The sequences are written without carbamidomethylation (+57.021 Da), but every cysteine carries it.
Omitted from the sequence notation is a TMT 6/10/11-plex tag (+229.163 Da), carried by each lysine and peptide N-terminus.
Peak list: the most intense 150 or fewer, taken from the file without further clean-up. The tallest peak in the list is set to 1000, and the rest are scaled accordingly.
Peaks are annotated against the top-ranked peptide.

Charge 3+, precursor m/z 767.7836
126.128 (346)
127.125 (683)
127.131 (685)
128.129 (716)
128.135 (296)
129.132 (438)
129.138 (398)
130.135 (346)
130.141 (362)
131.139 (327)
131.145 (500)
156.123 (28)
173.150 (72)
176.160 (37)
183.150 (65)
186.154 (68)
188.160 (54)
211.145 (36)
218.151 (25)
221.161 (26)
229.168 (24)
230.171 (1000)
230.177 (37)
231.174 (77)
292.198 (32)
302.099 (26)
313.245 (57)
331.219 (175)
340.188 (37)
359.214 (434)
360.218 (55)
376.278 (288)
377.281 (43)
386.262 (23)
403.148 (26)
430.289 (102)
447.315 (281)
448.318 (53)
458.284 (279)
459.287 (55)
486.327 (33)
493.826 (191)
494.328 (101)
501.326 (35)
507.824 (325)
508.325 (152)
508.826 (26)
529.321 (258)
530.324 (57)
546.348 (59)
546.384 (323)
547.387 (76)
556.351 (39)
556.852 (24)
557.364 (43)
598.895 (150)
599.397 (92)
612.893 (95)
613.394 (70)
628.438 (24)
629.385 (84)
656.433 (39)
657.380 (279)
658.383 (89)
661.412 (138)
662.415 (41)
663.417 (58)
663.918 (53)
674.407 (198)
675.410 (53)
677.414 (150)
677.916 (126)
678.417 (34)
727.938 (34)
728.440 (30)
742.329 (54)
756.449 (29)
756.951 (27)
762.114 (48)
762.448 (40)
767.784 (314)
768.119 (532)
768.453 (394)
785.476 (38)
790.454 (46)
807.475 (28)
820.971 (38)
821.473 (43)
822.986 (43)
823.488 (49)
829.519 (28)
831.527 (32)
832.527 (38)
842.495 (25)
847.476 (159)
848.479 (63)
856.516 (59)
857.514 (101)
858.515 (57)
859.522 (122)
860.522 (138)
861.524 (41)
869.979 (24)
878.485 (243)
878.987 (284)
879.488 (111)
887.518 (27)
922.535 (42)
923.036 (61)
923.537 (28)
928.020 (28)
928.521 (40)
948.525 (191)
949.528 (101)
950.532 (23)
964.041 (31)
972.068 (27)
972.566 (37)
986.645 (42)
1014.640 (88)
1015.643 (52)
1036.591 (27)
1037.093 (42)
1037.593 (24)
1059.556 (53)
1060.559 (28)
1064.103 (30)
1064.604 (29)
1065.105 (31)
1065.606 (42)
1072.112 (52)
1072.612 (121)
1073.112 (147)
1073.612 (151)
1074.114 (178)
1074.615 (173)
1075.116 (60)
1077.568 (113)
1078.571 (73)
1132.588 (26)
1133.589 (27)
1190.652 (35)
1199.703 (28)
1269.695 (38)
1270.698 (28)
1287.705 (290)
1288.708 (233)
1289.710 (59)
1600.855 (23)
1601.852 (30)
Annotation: 376.278: y1 +K; 447.315: y2 +A; 546.384: y3 +V; 661.412: y4 +D; 790.454: y5 +E; 847.476: y6 +G; 948.525: y7 +T; 1077.568: y8 +E; 1190.652: y9 +I; 1287.705: y10 +P; 822.986: y11^2+ +K; 922.535: y13^2+ +AQ; 972.068: y14^2+ +V; 359.214: b1 +E; 458.284: b2 +V; 529.321: b3 +A; 657.380: b4 +Q; 1014.640: b5 +K; 507.824: b5^2+; 556.351: b6^2+ +P; 612.893: b7^2+ +I; 677.414: b8^2+ +E; 727.938: b9^2+ +T; 756.449: b10^2+ +G; 820.971: b11^2+ +E; 878.485: b12^2+ +D; 928.020: b13^2+ +V; 1059.556: y8-H2O; 1269.695: y10-H2O; 869.979: b12-NH3^2+; 331.219: a1; 430.289: a2; 501.326: a3; 629.385: a4; 986.645: a5; 762.114: p-NH3^3+; 767.784: p^3+; 183.150: int. PI-CO; 211.145: int. PI; 302.099: int. GED; 340.188: int. PIE; 403.148: int. TGED; 486.327: int. QK; 557.364: int. AQK; 656.433: int. VAQK; 230.171: intact tag; 126.128: reporter ion; 127.125: reporter ion; 127.131: reporter ion; 128.129: reporter ion; 128.135: reporter ion; 129.132: reporter ion; 129.138: reporter ion; 130.135: reporter ion; 130.141: reporter ion; 131.139: reporter ion; 131.145: reporter ion; 231.174: intact tag isotope; 360.218: b1 isotope; 377.281: y1 isotope; 448.318: y2 isotope; 459.287: b2 isotope; 508.325: b5^2+ isotope; 508.826: b5^2+ 2nd isotope; 530.324: b3 isotope; 547.387: y3 isotope; 556.852: b6^2+ isotope; 613.394: b7^2+ isotope; 658.383: b4 isotope; 662.415: y4 isotope; 677.916: b8^2+ isotope; 678.417: b8^2+ 2nd isotope; 728.440: b9^2+ isotope; 756.951: b10^2+ isotope; 762.448: p-NH3^3+ isotope; 768.119: p^3+ isotope; 768.453: p^3+ 2nd isotope; 821.473: b11^2+ isotope; 823.488: y11^2+ isotope; 848.479: y6 isotope; 878.987: b12^2+ isotope; 879.488: b12^2+ 2nd isotope; 923.036: y13^2+ isotope; 923.537: y13^2+ 2nd isotope; 928.521: b13^2+ isotope; 949.528: y7 isotope; 950.532: y7 2nd isotope; 972.566: y14^2+ isotope; 1015.643: b5 isotope; 1060.559: y8-H2O isotope; 1078.571: y8 isotope; 1270.698: y10-H2O isotope; 1288.708: y10 isotope; 1289.710: y10 2nd isotope
Peptide matches:
  EVAQKPIETGEDVAK | 0.99
Formula: C93[13C]12H176N21[15N]3O32 | Intensity explained: 81% | Bonds covered: 14 of 14 | Taxon: Desulfitobacterium hafniense

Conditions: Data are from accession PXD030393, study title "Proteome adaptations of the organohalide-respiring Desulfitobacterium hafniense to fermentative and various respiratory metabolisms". The sample was sourced from Desulfitobacterium hafniense DCB-2. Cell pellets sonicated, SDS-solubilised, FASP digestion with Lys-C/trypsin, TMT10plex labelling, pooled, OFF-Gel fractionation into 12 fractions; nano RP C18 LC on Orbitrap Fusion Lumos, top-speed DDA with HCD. Sample details: strain: DCB-2; material: cells; extract: OFF-Gel peptide fraction; fraction: 01. The peptides result from digestion with trypsin. Mass spectrometer Orbitrap Fusion Lumos, fragmentation HCD.